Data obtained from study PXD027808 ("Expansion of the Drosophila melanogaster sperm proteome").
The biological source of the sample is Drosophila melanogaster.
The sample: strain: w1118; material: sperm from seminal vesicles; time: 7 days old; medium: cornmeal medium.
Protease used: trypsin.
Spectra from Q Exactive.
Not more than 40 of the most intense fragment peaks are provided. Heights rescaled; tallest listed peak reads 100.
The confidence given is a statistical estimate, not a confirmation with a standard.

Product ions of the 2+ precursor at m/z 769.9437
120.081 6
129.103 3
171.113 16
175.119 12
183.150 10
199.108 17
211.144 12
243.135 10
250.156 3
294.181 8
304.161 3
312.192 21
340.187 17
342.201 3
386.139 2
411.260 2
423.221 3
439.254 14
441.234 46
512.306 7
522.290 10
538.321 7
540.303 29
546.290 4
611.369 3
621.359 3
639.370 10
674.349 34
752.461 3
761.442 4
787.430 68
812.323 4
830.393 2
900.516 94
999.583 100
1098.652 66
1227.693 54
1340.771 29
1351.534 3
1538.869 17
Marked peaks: 171.113 is a2; 175.119 is y1; 183.150 is int. PL-CO; 199.108 is b2; 211.144 is int. PL; 243.135 is int. LE; 294.181 is b3-H2O; 304.161 is y2; 312.192 is b3; 340.187 is int. PLE; 342.201 is int. LEV; 423.221 is b4-H2O; 439.254 is int. PLEV; 441.234 is b4; 512.306 is a5; 522.290 is b5-H2O; 538.321 is int. PLEVV; 540.303 is b5; 546.290 is y4; 621.359 is b6-H2O; 639.370 is b6; 674.349 is y5; 752.461 is b7; 787.430 is y6; 900.516 is y7; 999.583 is y8; 1098.652 is y9; 1227.693 is y10; 1340.771 is y11; 1538.869 is precursor
Leading candidate: TPLEVVLLQEIER (99%)
Elemental formula: C69H119N17O22; Intensity explained: 96%; Bonds covered: 10 of 12; Precursor neutral mass: 1537.873 Da